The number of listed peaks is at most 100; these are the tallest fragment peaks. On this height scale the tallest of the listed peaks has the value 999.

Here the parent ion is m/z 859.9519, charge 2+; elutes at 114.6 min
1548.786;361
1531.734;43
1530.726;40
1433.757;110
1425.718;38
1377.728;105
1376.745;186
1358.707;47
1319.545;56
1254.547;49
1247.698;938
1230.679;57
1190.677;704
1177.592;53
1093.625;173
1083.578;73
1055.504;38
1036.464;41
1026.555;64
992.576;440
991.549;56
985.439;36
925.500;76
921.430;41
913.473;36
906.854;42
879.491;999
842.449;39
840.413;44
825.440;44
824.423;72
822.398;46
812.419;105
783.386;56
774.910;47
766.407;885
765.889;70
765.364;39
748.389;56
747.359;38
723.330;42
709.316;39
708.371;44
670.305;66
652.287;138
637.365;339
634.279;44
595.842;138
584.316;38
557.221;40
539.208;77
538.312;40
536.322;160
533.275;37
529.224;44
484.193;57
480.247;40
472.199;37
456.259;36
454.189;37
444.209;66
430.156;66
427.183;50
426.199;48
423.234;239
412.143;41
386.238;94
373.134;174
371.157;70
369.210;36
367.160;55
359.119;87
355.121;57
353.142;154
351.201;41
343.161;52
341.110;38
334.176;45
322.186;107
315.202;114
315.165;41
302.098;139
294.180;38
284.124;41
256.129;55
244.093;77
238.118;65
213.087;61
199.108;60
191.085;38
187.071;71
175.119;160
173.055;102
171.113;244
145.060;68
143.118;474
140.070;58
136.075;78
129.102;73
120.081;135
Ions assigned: 175.12 -> y1 +R | 322.19 -> y2 +F | 423.23 -> y3 +T | 536.32 -> y4 +L | 637.37 -> y5 +T | 766.41 -> y6 +E | 879.49 -> y7 +I | 992.58 -> y8 +L | 1093.63 -> y9 +T | 1190.68 -> y10 +P | 595.84 -> y10++ | 1247.70 -> y11 +G | 1376.75 -> y12 +E | 1433.76 -> y13 +G | 1548.79 -> y14 +N(+0.98) | 824.42 -> y15++ +V | 171.11 -> b2 +AV | 343.16 -> b4 +N(+0.98)G | 472.20 -> b5 +E | 529.22 -> b6 +G | 840.41 -> b9 +PTL | 538.31 -> y9-H2O++ | 1230.68 -> y11-NH3 | 765.89 -> y14-H2O++ | 454.19 -> b5-H2O | 709.32 -> b8-H2O | 822.40 -> b9-H2O | 143.12 -> a2 | 315.17 -> a4 | 444.21 -> a5 | 812.42 -> a9 | 145.06 -> internal N(+0.98)G-CO | 173.06 -> internal N(+0.98)G | 187.07 -> internal GE | 199.11 -> internal PT | 238.12 -> internal GPT-H2O | 244.09 -> internal GEG | 256.13 -> internal GPT | 284.12 -> internal EGP | 302.10 -> internal N(+0.98)GE | 359.12 -> internal N(+0.98)GEG | 369.21 -> internal GPTL | 120.08 -> immonium F
Leading candidate: AVN(+0.98)GEGPTLIETLTFR (confidence 0.99)
Monoisotopic mass: 1717.8887 Da; Intensity explained: 72%; Bonds covered: 15 of 15; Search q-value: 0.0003

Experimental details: Derived from Bacillus atrophaeus ATCC 9372. Conditions of this sample: strain: ATCC 9372; material: spores; extract: SDS-PAGE single band, trypsin digest. Cleavage enzyme: trypsin. The instrument was Q Exactive HF.